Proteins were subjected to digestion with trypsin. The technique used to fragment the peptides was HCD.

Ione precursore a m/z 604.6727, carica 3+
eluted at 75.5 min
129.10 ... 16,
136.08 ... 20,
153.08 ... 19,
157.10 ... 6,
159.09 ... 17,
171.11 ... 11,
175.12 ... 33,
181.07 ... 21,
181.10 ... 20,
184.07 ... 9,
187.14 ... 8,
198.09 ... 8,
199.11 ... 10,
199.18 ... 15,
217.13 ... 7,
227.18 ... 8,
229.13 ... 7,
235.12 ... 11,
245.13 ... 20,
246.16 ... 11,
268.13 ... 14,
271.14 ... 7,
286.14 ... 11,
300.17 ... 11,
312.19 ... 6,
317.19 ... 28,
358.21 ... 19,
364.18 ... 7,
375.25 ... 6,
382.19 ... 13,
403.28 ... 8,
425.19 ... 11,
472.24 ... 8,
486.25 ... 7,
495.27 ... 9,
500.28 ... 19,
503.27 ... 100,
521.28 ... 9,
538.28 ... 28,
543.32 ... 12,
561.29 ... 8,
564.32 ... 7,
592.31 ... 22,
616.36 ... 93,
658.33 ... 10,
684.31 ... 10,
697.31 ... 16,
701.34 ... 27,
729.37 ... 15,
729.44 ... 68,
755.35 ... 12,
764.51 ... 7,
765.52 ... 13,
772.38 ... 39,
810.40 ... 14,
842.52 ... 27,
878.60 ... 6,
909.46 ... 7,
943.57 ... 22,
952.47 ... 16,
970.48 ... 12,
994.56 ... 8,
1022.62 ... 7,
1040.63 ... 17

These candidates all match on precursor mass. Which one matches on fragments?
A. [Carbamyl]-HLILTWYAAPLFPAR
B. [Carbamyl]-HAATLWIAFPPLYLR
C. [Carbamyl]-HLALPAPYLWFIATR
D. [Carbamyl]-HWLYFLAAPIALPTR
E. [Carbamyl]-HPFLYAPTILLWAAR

E

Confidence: 99%
What each peak is: 175.12 y1; 246.16 y2; 317.19 y3; 503.27 y4; 616.36 y5; 729.44 y6; 842.52 y7; 943.57 y8; 1040.63 y9; 181.07 b1; 425.19 b3; 538.28 b4; 701.34 b5; 772.38 b6; 970.48 b8; 229.13 y2-NH3; 300.17 y3-NH3; 486.25 y4-NH3; 1022.62 y9-H2O; 952.47 b8-H2O; 153.08 a1; 171.11 int PT-CO; 181.10 int PT-H2O; 199.11 int PT; 199.18 int IL-CO; 217.13 int PF-CO; 227.18 int IL; 245.13 int PF; 312.19 int PTI; 358.21 int PFL; 592.31 int PFLYA; 136.08 imm. Y; 159.09 imm. W